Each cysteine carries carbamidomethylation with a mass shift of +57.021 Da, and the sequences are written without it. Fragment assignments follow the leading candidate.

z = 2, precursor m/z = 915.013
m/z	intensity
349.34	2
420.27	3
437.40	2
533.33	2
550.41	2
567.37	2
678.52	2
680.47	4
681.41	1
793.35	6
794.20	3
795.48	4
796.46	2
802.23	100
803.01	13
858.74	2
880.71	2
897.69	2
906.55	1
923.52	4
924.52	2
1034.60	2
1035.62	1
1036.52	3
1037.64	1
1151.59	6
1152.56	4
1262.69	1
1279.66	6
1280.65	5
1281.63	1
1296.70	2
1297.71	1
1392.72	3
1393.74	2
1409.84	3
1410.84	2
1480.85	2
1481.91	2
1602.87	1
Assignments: y3 +SSR (349.34), y4 +A (420.27), y5 +L (533.33), y6 +F (680.47), y7 +D (795.48), y8 +Q (923.52), y9 +I (1036.52), y10 +D (1151.59), y14 2+ (802.23), b5 (550.41), b6 +Q (678.52), b9 +DIQ (1034.60), b11 +DF (1296.70), b12 +L (1409.84), b13 +A (1480.85), y6 M+1 (681.41), y7 M+1 (796.46), y8 M+1 (924.52), b9 M+1 (1035.62), y9 M+1 (1037.64), y10 M+1 (1152.56), b11 M+1 (1297.71), b12 M+1 (1410.84), b13 M+1 (1481.91)
Peptide: ILPLLQDIQDFLASSR - secure
Mods: none | Elemental formula: C83H137N21O25 | Explained intensity: 75% | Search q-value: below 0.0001 | Residues whose order the peaks leave open: P3-L5, S14-R16

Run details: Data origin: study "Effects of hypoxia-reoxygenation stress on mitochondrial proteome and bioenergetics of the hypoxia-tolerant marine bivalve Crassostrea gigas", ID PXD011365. The biological source of the sample is Magallana gigas. Experimental condition: material: gill mitochondria; extract: phosphoprotein-enriched mitochondrial proteins. The proteins were cleaved with trypsin. Fragment masses are of low resolution, good to about 0.5 m/z.